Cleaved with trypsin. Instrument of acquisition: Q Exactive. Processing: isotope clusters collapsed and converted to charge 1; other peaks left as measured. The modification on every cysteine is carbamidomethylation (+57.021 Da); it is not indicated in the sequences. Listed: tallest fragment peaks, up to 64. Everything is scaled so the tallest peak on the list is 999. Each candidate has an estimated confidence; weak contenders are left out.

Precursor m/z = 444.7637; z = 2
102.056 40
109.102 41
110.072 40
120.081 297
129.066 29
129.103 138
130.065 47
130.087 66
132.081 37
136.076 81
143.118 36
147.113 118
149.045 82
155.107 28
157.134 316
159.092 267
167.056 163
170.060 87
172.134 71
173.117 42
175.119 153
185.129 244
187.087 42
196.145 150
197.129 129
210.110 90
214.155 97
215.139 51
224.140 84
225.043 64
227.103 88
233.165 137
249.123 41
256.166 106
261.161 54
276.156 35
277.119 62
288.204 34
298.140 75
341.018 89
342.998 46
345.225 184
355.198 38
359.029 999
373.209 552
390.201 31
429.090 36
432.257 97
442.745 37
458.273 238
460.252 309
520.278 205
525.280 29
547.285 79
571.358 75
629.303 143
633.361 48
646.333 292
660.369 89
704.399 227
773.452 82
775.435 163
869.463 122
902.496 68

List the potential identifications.
1) LAALFPEK (0.99)

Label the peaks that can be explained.
mz,ion
373.21,y3
157.13,a2
120.08,imm. F
185.13,b2
704.40,y6
520.28,y4
775.44,y7
129.10,y1-H2O
147.11,y1
256.17,b3
130.09,y1-NH3
633.36,y5
102.06,imm. E
355.20,y3-H2O
276.16,y2

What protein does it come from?
ATP-dependent RNA helicase, putative (Tb04.1D20.850, Q57XZ3), residues 128 to 135.

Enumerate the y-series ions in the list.
y1, y2, y3, y4, y5, y6 and y7.

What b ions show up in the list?
b2 and b3.

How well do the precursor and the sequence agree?
m/z (calc) = 444.7631; error = +1.3 ppm.